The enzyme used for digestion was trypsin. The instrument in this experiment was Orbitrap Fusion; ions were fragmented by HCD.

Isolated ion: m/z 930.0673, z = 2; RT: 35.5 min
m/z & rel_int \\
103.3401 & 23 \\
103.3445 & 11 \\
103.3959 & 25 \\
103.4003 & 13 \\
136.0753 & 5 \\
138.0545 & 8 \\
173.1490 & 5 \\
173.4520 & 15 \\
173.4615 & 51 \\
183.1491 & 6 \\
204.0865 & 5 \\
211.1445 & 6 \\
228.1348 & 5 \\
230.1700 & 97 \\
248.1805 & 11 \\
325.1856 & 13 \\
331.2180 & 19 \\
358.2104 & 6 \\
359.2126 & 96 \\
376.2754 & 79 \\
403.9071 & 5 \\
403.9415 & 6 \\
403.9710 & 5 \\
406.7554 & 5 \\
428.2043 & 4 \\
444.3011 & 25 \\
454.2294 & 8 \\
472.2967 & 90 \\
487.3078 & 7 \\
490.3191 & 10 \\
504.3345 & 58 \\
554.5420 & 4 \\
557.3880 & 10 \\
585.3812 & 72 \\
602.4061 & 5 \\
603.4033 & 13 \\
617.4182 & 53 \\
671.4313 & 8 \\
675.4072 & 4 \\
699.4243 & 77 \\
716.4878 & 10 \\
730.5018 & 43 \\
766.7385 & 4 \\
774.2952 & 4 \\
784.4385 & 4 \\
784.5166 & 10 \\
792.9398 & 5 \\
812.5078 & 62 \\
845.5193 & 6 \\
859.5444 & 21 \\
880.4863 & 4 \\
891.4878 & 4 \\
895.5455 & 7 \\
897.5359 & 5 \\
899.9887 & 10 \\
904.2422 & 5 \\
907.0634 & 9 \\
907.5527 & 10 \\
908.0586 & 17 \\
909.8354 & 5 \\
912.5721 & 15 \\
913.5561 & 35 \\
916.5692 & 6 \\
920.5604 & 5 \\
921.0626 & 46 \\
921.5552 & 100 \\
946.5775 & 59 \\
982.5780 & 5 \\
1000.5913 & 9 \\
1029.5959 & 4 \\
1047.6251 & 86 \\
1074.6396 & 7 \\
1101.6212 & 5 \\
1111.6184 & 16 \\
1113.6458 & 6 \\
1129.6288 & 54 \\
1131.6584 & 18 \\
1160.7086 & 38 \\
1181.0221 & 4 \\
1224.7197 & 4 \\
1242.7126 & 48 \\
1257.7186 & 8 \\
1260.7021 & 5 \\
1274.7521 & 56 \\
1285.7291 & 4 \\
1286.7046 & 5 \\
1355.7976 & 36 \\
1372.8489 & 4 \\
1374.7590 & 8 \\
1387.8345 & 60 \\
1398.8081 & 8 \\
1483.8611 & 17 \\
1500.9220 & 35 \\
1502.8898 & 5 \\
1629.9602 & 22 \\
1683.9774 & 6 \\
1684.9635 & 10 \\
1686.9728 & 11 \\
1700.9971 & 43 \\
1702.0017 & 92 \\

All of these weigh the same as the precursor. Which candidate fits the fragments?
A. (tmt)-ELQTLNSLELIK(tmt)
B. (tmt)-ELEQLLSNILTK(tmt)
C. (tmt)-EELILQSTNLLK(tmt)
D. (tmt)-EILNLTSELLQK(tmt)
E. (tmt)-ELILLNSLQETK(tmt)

Option D. b and y ions matched in the spectrum: 6 for A, 6 for B, 5 for C, 22 for D and 8 for E.

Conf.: very strong
Peak labels: y1 = 376.2754 | y2 = 504.3345 | y3 = 617.4182 | y4 = 730.5018 | y5 = 859.5444 | y6 = 946.5775 | y7 = 1047.6251 | y8 = 1160.7086 | y9 = 1274.7521 | y10 = 1387.8345 | y11 = 1500.9220 | b1 = 359.2126 | b2 = 472.2967 | b3 = 585.3812 | b4 = 699.4243 | b5 = 812.5078 | b6 = 913.5561 | b7 = 1000.5913 | b8 = 1129.6288 | b9 = 1242.7126 | b10 = 1355.7976 | b11 = 1483.8611 | y2-NH3 = 487.3078 | y9-NH3 = 1257.7186 | b6-H2O = 895.5455 | b7-H2O = 982.5780 | b8-H2O = 1111.6184 | a1 = 331.2180 | a2 = 444.3011 | a3 = 557.3880 | a4 = 671.4313 | a5 = 784.5166 | prec-H2O++ = 921.0626 | prec-NH3++ = 921.5552 | internal LN = 228.1348 | cleaved tag = 230.1700